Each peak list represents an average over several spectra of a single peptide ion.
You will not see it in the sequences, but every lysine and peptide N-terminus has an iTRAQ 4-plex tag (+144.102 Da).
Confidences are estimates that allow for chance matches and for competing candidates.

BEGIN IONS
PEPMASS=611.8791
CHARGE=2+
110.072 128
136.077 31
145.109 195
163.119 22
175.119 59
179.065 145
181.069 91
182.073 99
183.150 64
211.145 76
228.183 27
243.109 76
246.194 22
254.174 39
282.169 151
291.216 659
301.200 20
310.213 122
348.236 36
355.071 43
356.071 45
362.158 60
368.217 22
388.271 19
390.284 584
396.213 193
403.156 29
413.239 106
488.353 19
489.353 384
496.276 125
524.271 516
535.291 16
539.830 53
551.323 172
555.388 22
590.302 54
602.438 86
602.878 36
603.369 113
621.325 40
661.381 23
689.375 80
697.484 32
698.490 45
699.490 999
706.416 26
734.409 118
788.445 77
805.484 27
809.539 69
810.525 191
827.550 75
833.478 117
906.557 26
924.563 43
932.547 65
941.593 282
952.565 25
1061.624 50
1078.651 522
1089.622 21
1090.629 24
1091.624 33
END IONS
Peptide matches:
#1 HNQPIVVK [confident, 99%]
PTMs: only the fixed ones
Calculated mass: 1221.7437 Da
Bond coverage: 7 of 7
Order not fixed by the main ion series: none
Peak assignments: 291.216 -> y1, 390.284 -> y2, 489.353 -> y3, 602.438 -> y4, 699.490 -> y5, 827.550 -> y6, 941.593 -> y7, 282.169 -> b1, 396.213 -> b2, 524.271 -> b3, 621.325 -> b4, 734.409 -> b5, 833.478 -> b6, 932.547 -> b7, 810.525 -> y6-NH3, 924.563 -> y7-NH3, 254.174 -> a1, 368.217 -> a2, 496.276 -> a3, 706.416 -> a5, 805.484 -> a6, 602.878 -> precursor-H2O++, 603.369 -> precursor-NH3++, 183.150 -> PI-CO internal, 211.145 -> PI internal, 243.109 -> NQ internal, 310.213 -> PIV internal, 110.072 -> H immonium, 145.109 -> intact tag

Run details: Taxonomy: Plasmodium falciparum. Tandem mass spectra were obtained by HCD.